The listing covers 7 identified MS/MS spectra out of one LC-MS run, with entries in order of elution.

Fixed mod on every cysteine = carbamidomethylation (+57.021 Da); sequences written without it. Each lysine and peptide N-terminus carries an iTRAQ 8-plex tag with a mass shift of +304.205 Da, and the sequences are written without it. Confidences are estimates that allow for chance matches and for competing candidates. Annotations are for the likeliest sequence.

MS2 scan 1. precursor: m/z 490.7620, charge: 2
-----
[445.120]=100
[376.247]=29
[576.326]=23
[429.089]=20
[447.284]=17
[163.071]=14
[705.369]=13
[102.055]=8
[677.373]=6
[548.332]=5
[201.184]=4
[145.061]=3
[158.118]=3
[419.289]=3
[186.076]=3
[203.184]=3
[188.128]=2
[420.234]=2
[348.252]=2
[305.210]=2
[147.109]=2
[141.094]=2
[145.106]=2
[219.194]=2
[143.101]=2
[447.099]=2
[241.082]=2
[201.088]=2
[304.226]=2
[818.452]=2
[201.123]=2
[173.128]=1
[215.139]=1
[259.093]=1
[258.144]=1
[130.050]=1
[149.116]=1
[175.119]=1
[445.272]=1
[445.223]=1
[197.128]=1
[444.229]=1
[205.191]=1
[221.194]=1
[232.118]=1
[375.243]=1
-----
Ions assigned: 376.247 (b1), 576.326 (b3), 447.284 (b2), 163.071 (y2), 705.369 (b4), 102.055 (Imm-E), 677.373 (a4), 548.332 (a3), 145.061 (y2-H2O), 419.289 (a2), 348.252 (a1), 305.210 (cleaved tag), 818.452 (b5), 258.144 (y3-H2O)
Peptide call: AAEELSG
Certainty: firm, 99%

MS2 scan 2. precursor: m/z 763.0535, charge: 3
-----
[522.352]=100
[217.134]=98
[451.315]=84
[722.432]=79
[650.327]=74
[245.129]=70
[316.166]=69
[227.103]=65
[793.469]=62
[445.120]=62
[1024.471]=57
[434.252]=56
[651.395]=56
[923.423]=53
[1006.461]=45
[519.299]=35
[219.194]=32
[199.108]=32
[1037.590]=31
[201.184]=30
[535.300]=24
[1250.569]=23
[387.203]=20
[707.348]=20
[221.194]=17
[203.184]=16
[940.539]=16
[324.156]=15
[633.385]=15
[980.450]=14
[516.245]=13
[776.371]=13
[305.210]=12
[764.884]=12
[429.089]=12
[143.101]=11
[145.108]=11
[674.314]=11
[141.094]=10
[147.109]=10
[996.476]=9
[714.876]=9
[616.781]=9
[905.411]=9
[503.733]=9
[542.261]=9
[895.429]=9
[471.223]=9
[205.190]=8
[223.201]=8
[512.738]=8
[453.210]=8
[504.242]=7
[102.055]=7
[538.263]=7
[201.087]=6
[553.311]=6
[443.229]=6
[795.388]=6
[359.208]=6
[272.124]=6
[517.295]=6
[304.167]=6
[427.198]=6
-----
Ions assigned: 522.352 (y2), 217.134 (internal PF-CO), 451.315 (y1), 722.432 (y4), 650.327 (b3), 245.129 (internal PF), 316.166 (internal PFA), 227.103 (internal PE), 793.469 (y5), 1024.471 (b7), 434.252 (b1), 651.395 (y3), 923.423 (b6), 1006.461 (b7-H2O), 519.299 (y7++), 199.108 (internal TP), 1037.590 (y7), 535.300 (b2), 1250.569 (b9), 387.203 (internal PFAA), 707.348 (b4), 940.539 (y6), 324.156 (internal PEP), 633.385 (y3-H2O), 516.245 (internal PFAAE), 776.371 (b5-H2O), 305.210 (cleaved tag), 996.476 (a7), 905.411 (b6-H2O), 542.261 (internal PEPFA), 895.429 (a6), 471.223 (internal PEPF), 102.055 (Imm-E), 201.087 (internal AE), 272.124 (internal AAE), 517.295 (b2-H2O)
Peptide call: ETDGSETPEPFAAEAK
Certainty: firm, 99%

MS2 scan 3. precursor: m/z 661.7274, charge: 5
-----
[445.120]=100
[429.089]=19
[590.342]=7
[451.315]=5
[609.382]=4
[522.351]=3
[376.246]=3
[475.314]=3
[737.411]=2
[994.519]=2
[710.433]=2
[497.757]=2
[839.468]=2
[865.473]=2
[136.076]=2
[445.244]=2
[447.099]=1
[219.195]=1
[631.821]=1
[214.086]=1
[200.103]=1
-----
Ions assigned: 590.342 (b3), 451.315 (y1), 609.382 (y3), 522.351 (y2), 376.246 (b1), 475.314 (b2), 737.411 (b4), 994.519 (b6), 710.433 (y4), 839.468 (y5), 865.473 (b5), 136.076 (Imm-Y)
Peptide call: AVDFQEAQSYADDNSLLFM(+15.99)ETSAK
Certainty: good, 90%

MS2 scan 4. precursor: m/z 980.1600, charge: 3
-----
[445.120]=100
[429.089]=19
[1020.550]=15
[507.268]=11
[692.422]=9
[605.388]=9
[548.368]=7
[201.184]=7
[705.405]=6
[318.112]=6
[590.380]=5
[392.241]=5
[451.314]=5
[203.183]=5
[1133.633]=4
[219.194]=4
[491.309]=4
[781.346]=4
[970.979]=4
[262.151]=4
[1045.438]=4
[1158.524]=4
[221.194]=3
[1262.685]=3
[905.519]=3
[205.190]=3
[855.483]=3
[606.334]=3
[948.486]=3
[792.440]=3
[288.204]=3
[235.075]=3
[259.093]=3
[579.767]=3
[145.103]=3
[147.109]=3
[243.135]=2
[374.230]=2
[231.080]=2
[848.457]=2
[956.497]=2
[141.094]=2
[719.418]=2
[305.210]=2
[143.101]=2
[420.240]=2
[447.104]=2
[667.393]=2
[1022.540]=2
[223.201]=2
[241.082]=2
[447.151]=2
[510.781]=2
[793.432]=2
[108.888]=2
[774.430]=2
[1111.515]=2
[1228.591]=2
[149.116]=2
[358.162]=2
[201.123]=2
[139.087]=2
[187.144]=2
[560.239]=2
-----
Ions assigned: 1020.550 (b7), 692.422 (y4), 605.388 (y3), 548.368 (y2), 705.405 (b4), 590.380 (b3), 392.241 (b1), 451.314 (y1), 1133.633 (b8), 491.309 (b2), 1262.685 (b9), 905.519 (b6), 855.483 (y5), 792.440 (b5), 305.210 (cleaved tag), 793.432 (b5 iso1), 774.430 (b5-H2O), 1228.591 (y8), 358.162 (internal DIE)
Peptide call: SVVDSLDIESM(+15.99)TIEDEYSGPK
Certainty: firm, 99%

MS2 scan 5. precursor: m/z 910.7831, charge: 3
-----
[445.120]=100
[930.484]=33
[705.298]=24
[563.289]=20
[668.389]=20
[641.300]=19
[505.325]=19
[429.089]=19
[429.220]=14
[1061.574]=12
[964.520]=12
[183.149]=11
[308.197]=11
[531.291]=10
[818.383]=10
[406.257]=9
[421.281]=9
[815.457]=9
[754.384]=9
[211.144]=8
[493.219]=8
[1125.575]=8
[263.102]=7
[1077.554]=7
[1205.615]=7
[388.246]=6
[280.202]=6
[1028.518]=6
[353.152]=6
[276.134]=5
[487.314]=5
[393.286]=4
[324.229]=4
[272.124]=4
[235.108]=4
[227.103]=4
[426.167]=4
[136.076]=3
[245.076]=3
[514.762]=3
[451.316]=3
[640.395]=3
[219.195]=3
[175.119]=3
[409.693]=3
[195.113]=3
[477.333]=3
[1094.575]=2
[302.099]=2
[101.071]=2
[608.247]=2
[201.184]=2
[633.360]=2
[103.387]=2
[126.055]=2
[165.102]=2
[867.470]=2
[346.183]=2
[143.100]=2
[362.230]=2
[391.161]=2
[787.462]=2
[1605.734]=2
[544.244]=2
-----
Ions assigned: 930.484 (b5), 705.298 (y6), 563.289 (y10++), 668.389 (b3), 641.300 (y6-CH4SO), 505.325 (b2), 429.220 (y4-CH4SO), 1061.574 (y10-CH4SO), 964.520 (y9-CH4SO), 183.149 (internal PI-CO), 308.197 (internal PPI), 531.291 (y10-CH4SO++), 818.383 (y7), 406.257 (b1), 421.281 (internal PPIL), 815.457 (b4), 754.384 (y7-CH4SO), 211.144 (internal PI), 493.219 (y4), 1125.575 (y10), 263.102 (internal FD), 1077.554 (b6), 1205.615 (b7), 1028.518 (y9), 353.152 (y6++), 276.134 (internal FQ), 487.314 (b2-H2O), 324.229 (internal PIL), 272.124 (internal VGD), 235.108 (internal FD-CO), 227.103 (internal EP), 426.167 (internal YFD), 136.076 (Imm-Y), 245.076 (internal DE), 514.762 (y9++), 640.395 (a3), 175.119 (y1), 409.693 (y7++), 195.113 (internal PP), 477.333 (a2), 302.099 (internal GDE), 101.071 (Imm-Q), 608.247 (y5), 633.360 (internal PPILPD), 867.470 (y8-CH4SO), 346.183 (y3), 391.161 (internal DFQ), 787.462 (a4), 544.244 (y5-CH4SO)
Peptide call: TVYFDFQVGDEPPILPDM(+15.99)GNR
Certainty: firm, 99%

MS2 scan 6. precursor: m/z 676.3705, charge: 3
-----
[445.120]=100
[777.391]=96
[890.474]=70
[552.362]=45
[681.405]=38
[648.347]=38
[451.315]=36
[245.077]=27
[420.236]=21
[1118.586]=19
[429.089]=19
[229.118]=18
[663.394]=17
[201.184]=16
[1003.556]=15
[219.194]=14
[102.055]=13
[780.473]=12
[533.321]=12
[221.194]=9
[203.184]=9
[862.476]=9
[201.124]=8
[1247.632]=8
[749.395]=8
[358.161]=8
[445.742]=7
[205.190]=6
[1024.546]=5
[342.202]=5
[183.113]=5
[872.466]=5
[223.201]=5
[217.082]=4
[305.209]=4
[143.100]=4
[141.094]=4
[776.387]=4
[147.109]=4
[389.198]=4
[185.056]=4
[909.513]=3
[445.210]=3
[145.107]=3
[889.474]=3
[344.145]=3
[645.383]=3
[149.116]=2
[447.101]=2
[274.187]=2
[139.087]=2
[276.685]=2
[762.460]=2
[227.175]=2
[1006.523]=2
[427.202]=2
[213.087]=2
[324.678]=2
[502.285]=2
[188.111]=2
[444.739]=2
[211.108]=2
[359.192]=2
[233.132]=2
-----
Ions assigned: 777.391 (b4), 890.474 (b5), 552.362 (y2), 681.405 (y3), 648.347 (b3), 451.315 (y1), 245.077 (internal DE), 420.236 (b1), 1118.586 (b7), 229.118 (internal LD), 663.394 (y3-H2O), 1003.556 (b6), 102.055 (Imm-E), 780.473 (y4), 533.321 (b2), 862.476 (a5), 201.124 (internal LD-CO), 1247.632 (b8), 749.395 (a4), 358.161 (internal LDE), 1024.546 (y6), 342.202 (internal LLD), 872.466 (b5-H2O), 217.082 (internal DE-CO), 305.209 (cleaved tag), 909.513 (y5), 344.145 (internal DEV), 276.685 (y2++), 762.460 (y4-H2O), 227.175 (internal LL), 1006.523 (y6-H2O)
Peptide call: DLDELLDEVETK
Certainty: firm, 99%

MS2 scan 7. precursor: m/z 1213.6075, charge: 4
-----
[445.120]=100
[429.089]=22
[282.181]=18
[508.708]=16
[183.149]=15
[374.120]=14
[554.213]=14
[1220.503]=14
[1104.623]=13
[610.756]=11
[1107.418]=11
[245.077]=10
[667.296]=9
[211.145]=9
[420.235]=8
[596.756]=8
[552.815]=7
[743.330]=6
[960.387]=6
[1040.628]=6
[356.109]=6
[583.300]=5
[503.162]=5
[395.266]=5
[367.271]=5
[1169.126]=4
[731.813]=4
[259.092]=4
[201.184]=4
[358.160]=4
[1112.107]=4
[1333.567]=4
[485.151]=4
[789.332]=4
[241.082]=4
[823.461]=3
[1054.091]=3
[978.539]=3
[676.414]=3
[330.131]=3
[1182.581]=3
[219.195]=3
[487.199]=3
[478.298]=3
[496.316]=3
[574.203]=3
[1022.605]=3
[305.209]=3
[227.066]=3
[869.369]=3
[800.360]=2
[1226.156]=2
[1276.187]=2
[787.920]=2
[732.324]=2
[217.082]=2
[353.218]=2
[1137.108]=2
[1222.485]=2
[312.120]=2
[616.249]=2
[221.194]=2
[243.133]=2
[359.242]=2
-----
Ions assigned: 282.181 (internal API), 374.120 (internal EDE), 1220.503 (b7), 1104.623 (y10), 1107.418 (b6), 420.235 (b1), 552.815 (y10++), 743.330 (b3), 960.387 (b5), 1040.628 (y10-CH4SO), 356.109 (internal EDE-H2O), 583.300 (b2), 503.162 (internal EDEE), 395.266 (internal PIAI), 1169.126 (y19++), 358.160 (internal IED), 1333.567 (b8), 823.461 (y7), 1054.091 (y17++), 676.414 (y6), 330.131 (internal EEA), 487.199 (internal IEDE), 496.316 (internal PIAIT), 305.209 (cleaved tag), 800.360 (b4), 1276.187 (y21++), 353.218 (internal APIA), 312.120 (internal EEA-H2O), 359.242 (y3)
Peptide call: DYCGCM(+15.99)IIEDEEAPIAITLDDTKPDGSLPAIM(+15.99)GFILAR
Certainty: good, 90%

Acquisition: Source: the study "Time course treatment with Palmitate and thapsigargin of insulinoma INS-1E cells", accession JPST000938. The analysed material came from Rattus rattus. Proteins digested, iTRAQ 8-plex labelled, pooled, fractionated by liquid chromatography (fractions each run separately), analysed by LC-MS/MS on LTQ Orbitrap Velos. Recorded for this sample: material: INS-1E insulinoma cells; strain: INS-1E. The peptides result from digestion with trypsin. Fragmentation: HCD; instrument: LTQ Orbitrap Velos.